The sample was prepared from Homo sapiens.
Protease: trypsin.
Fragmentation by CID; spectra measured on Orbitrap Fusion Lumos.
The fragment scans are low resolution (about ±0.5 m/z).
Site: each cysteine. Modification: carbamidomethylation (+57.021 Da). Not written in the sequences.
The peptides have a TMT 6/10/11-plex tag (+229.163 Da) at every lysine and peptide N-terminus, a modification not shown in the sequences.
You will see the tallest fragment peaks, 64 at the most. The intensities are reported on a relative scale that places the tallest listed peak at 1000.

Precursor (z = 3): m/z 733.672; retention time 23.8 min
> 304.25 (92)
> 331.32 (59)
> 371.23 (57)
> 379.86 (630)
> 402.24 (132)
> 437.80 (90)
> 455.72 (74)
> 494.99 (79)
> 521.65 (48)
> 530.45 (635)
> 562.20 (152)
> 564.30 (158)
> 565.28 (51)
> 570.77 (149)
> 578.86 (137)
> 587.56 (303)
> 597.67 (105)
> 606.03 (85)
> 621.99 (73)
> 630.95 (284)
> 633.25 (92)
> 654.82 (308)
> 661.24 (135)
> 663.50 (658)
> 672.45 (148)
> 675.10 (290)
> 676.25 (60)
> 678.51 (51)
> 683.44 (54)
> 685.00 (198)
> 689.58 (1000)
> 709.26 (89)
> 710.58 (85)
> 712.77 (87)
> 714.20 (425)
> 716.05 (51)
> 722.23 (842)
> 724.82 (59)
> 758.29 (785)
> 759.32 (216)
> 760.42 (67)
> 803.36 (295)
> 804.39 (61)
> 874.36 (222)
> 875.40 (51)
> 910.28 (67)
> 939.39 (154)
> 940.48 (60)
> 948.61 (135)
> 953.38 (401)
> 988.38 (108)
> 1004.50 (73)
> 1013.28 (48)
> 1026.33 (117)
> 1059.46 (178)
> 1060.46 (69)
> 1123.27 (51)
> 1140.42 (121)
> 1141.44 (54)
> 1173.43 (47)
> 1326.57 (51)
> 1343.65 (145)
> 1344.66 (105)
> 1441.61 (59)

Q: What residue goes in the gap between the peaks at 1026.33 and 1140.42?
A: The match is asparagine (N): gap 114.09, residue mass 114.04.

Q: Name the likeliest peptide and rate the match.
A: {"MSQGAVANANST[Phospho]PPPYER": "fairly high", "MSQGAVANANS[Phospho]TPPPYER": "very low"}
These differ only in where the modification sits.

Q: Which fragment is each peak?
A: 304.25 (y2) | 331.32 (y5(2+)) | 379.86 (y6(2+)) | 402.24 (b6(2+)) | 437.80 (b7(2+)) | 530.45 (b9(2+)) | 562.20 (y9-NH3(2+) or y9-H2O(2+)) | 564.30 (y4) | 565.28 (y4 M+1) | 570.77 (y9(2+)) | 587.56 (b10(2+)) | 597.67 (y10-NH3(2+) or y10-H2O(2+)) | 606.03 (y10(2+)) | 621.99 (b11-H2O(2+)) | 630.95 (b11(2+)) | 633.25 (b4) | 661.24 (y5) | 663.50 (y11(2+)) | 672.45 (b12-H3PO4(2+)) | 712.77 (b12-H2O(2+) or b12-NH3(2+)) | 758.29 (y6) | 759.32 (y6 M+1) | 803.36 (b6) | 804.39 (b6 M+1) | 874.36 (b7) | 875.40 (b7 M+1) | 939.39 (y7) | 940.48 (y7 M+1) | 948.61 (b16(2+)) | 988.38 (b8) | 1026.33 (y8) | 1059.46 (b9) | 1060.46 (b9 M+1) | 1140.42 (y9) | 1141.44 (y9 M+1) | 1173.43 (b10) | 1343.65 (b12-H3PO4) | 1344.66 (b12-H3PO4 M+1) | 1441.61 (b12)

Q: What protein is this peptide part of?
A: RNA-binding protein 14 (RBM14, Q96PK6), residues 561 to 578.

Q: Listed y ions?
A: y2, y4, y5, y6, y7, y8, y9, y10 and y11.

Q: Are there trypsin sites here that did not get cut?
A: Zero.